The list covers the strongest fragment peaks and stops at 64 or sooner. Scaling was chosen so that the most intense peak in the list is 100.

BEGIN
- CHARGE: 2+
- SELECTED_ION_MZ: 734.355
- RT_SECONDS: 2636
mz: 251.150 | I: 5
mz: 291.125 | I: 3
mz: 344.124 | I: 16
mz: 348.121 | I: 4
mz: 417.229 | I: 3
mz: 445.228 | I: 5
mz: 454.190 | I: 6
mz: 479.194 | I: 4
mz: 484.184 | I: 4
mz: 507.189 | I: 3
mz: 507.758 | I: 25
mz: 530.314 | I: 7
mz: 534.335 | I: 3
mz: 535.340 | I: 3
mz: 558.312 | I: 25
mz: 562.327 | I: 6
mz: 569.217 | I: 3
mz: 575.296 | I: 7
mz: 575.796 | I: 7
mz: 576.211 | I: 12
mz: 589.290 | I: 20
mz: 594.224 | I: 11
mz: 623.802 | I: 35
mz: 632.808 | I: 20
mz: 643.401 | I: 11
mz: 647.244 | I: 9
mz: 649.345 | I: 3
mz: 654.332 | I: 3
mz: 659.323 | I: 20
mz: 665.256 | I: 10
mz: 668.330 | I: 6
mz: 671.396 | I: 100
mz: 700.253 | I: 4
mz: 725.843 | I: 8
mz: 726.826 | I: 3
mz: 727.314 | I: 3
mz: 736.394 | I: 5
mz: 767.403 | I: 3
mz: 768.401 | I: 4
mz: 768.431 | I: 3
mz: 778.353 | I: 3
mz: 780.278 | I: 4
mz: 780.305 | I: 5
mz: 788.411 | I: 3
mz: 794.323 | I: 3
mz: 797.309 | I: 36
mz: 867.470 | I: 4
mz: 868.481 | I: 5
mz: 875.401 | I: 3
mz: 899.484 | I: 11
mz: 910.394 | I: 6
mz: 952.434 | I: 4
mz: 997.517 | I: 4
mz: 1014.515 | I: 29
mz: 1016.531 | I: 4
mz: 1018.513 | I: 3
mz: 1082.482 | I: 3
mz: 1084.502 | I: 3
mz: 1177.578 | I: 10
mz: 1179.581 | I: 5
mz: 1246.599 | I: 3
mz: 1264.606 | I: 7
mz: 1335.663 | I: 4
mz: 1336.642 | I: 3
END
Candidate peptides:
1) HIGHLLPMDYSAN, probability 0.99
Modified residues: none
Chemical formula: C65H98N18O19S
Protein match: N-acetyl-D-glucosamine kinase (NAGK, Q9UJ70)
Protein positions: 322-334
Termini: one end was not made by the enzyme
Residues the ladder does not order: H1-I2, G3-H4
Explained peaks: 291.13 y3, 454.19 y4, 569.22 y5, 700.25 y6, 797.31 y7, 910.39 y8, 251.15 b2, 445.23 b4, 558.31 b5, 671.40 b6, 899.48 b8, 1014.52 b9, 507.76 b9(2+), 1177.58 b10, 589.29 b10(2+), 1264.61 b11, 632.81 b11(2+), 668.33 b12(2+), 780.28 y7-NH3, 1246.60 b11-H2O, 623.80 b11-H2O(2+), 659.32 b12-H2O(2+), 530.31 a5, 643.40 a6, 725.84 p-NH3(2+), 344.12 PMD internal, 507.19 PMDY internal, 594.22 PMDYS internal, 665.26 PMDYSA internal

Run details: Sample: Homo sapiens. The sample: material: esophagogastric junction tissue. For digestion, trypsin was used. MS used: autoflex.